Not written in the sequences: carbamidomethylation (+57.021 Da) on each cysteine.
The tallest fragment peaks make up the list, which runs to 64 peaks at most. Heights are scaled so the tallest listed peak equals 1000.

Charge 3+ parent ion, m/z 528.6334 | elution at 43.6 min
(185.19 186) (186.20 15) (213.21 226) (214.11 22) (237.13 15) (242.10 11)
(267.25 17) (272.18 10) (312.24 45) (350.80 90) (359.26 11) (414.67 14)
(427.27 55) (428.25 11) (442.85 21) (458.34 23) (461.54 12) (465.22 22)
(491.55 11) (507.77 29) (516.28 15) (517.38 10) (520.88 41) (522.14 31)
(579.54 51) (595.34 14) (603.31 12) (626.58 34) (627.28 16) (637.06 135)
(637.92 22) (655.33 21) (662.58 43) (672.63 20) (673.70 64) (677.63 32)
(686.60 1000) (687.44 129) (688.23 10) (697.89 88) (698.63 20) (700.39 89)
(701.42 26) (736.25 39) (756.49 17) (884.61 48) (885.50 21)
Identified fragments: {"a2": 185.19, "b2": 213.21, "b3": 312.24, "y6++": 350.80, "b4": 427.27, "b4 isotope": 428.25, "b8++": 442.85, "y8++": 465.22, "y9-H2O++": 520.88, "y10++": 579.54, "y11++": 637.06, "b6": 655.33, "y12++": 686.60, "y6": 700.39, "y6 isotope": 701.42, "b8": 884.61, "b8 isotope": 885.50}
First choice: LVVDVETKPSMLPR
Match probability: 99%
Modifications: none | Formula: C70H122N18O21S | Theoretical neutral mass: 1582.8753 Da | Error: +2.0 ppm | Matched intensity: 72% | Backbone bonds with an ion: 5 of 13 | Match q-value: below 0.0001 | Precursor neutral mass: 1582.878 Da

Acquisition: Source organism: Cutibacterium granulosum DSM 20700. Digestion was done with trypsin. Acquisition: CID on Orbitrap Fusion Lumos. Fragment masses are of low resolution, good to about 0.5 m/z.